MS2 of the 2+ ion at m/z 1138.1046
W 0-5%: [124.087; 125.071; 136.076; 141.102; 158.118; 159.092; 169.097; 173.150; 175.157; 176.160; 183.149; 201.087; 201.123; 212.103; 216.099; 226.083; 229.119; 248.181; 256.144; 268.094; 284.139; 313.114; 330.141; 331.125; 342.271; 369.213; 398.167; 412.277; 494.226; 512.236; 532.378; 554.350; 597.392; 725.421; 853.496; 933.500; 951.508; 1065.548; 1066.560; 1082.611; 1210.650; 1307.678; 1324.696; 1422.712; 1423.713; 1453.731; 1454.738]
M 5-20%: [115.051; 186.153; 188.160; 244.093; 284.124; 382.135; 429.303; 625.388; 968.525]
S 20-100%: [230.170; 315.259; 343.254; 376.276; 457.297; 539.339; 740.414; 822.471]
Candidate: (+229.16)-INPADIDLENEPWYK(+229.16) (very high, 99%)
Formula: C99[13C]8H161N21[15N]2O31
Monoisotopic mass: 2274.1938 Da
Precursor mass error: +0.4 ppm
Explained intensity: 86%
Stretches of unproven order: L8-E9
Peaks accounted for: 136.076 = imm(Y) | 141.102 = int(PA-28) | 159.092 = imm(W) | 169.097 = int(PA) | 201.123 = int(DI-28) | 212.103 = int(NP) | 216.099 = int(EN-28) | 226.083 = int(EN-18) | 229.119 = int(DI) | 230.170 = tag ion | 244.093 = int(EN) | 256.144 = int(PW-28) | 284.124 = int(PAD) | 284.139 = int(PW) | 315.259 = a1 | 343.254 = b1 | 376.276 = y1 | 398.167 = int(NPAD) | 429.303 = a2 | 457.297 = b2 | 512.236 = int(PADID) | 539.339 = y2 | 554.350 = b3 | 597.392 = a4 | 625.388 = b4 | 725.421 = y3 | 740.414 = b5 | 822.471 = y4 | 853.496 = b6 | 933.500 = y5-18 | 951.508 = y5 | 968.525 = b7 | 1065.548 = y6 | 1066.560 = y6 isotope | 1210.650 = b9 | 1307.678 = y8 | 1324.696 = b10 | 1422.712 = y9 | 1423.713 = y9 isotope | 1453.731 = b11 | 1454.738 = b11 isotope

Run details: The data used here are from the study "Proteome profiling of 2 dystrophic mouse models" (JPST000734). The sample derives from Mus musculus. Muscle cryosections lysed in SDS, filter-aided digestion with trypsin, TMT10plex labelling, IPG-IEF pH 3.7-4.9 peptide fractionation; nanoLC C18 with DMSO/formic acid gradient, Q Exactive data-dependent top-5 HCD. Experimental condition: strain: C57BL/6 background; material: tibialis anterior muscle; health: mixed: healthy and Duchenne muscular dystrophy models; time: 80 weeks of age; multiplexed genotypes: wild type, mdx, mdx52 (3 mice each); fraction: IEF fraction 18. The peptides result from digestion with trypsin. For these measurements the instrument was Q Exactive and fragmentation was done by HCD.